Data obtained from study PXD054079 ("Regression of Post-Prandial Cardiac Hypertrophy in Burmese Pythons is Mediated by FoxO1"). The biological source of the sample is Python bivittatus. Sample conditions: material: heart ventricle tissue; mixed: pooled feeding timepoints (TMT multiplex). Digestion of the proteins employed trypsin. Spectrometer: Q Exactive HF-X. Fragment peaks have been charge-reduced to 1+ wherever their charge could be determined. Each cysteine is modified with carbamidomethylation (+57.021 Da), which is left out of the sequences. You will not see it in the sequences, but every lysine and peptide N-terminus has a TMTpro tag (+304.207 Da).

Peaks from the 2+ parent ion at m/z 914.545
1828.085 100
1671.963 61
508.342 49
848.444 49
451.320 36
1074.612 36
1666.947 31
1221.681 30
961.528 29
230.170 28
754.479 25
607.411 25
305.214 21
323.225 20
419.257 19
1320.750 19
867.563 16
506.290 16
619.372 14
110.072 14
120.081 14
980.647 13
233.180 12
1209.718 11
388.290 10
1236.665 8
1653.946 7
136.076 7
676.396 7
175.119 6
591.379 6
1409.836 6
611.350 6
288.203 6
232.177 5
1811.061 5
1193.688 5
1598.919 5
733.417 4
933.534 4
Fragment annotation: 451.320: y1, 508.342: y2, 607.411: y3, 754.479: y4, 867.563: y5, 980.647: y6, 1209.718: y9, 1409.836: y11, 419.257: b1, 506.290: b2, 619.372: b3, 676.396: b4, 733.417: b5, 848.444: b6, 961.528: b7, 1074.612: b8, 1221.681: b9, 1320.750: b10, 591.379: a3, 933.534: a7, 1193.688: a9, 1828.085: precursor, 120.081: imm. F, 305.214: intact tag
Rank 1: NSLGGDILFVGK
Confidence: 0.99
PTMs: only the fixed ones; Matched intensity: 71%; Bonds covered: 11 of 11; Organism: Python bivittatus; Precursor neutral mass: 1827.075 Da; Residues whose order the peaks leave open: none